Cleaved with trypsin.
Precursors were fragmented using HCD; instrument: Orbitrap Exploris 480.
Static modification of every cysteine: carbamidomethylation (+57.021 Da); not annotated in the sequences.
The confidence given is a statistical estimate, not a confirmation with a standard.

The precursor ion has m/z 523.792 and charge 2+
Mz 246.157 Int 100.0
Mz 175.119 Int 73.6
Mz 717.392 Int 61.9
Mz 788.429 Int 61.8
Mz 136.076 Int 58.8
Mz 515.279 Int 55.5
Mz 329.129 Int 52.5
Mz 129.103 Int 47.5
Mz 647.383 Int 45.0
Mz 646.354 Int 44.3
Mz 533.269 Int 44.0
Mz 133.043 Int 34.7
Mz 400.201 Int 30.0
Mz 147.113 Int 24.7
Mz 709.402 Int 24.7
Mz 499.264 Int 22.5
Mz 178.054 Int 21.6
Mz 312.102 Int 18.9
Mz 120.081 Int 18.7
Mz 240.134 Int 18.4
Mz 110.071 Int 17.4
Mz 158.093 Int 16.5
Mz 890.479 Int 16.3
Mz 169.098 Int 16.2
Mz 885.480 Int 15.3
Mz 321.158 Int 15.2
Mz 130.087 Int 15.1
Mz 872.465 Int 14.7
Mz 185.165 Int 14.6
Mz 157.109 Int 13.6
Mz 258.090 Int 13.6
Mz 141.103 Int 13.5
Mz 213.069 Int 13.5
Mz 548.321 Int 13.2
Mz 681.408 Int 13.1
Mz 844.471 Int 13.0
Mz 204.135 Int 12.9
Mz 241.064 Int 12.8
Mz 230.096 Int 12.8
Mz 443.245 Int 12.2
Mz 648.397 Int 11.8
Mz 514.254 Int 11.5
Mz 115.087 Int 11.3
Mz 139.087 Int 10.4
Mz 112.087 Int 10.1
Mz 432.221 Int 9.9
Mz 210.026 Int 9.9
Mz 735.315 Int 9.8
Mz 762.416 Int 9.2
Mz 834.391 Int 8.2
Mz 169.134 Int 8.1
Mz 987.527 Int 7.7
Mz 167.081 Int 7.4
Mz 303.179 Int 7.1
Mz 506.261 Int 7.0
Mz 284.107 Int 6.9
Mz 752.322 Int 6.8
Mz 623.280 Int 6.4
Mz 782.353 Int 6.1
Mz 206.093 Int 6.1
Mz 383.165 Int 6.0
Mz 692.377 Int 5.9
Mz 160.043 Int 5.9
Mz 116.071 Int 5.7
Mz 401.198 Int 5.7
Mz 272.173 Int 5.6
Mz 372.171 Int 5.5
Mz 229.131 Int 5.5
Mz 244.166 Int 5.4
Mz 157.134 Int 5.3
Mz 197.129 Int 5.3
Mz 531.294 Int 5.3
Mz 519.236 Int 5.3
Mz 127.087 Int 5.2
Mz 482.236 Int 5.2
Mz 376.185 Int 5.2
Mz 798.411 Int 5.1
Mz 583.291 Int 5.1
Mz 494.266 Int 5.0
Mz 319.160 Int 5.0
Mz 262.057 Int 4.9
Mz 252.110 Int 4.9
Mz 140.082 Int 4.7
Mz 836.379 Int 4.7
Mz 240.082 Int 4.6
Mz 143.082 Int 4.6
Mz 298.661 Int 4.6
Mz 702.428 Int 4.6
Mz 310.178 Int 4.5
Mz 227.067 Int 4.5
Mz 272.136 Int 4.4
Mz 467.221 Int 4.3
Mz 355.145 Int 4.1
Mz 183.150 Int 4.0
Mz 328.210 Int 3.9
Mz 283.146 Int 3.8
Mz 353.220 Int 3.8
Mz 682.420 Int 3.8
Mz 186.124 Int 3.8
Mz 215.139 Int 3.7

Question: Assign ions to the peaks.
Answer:
- 112.087: imm(R-NH3)
- 136.076: imm(Y)
- 157.109: y1-H2O
- 158.093: y1-NH3
- 175.119: y1
- 298.661: b5(2+)
- 321.158: y2-NH3
- 383.165: b3-NH3
- 482.236: b4-NH3
- 499.264: b4
- 515.279: precursor-NH3(2+)
- 531.294: y4-NH3
- 548.321: y4
- 647.383: y5
- 681.408: a6
- 692.377: b6-NH3
- 709.402: b6
- 762.416: y6
- 844.471: a7
- 872.465: b7
- 890.479: y7

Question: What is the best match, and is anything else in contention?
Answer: RQDVPIYR, probability 99%
Likely interfering peptide: CPAALTADAR/2 at m/z 523.26, with y2 246.157, b2 258.090, b3 329.129, y4 432.221, y5 533.269, y6 646.354, y7 717.392, y8 788.429, y9 885.480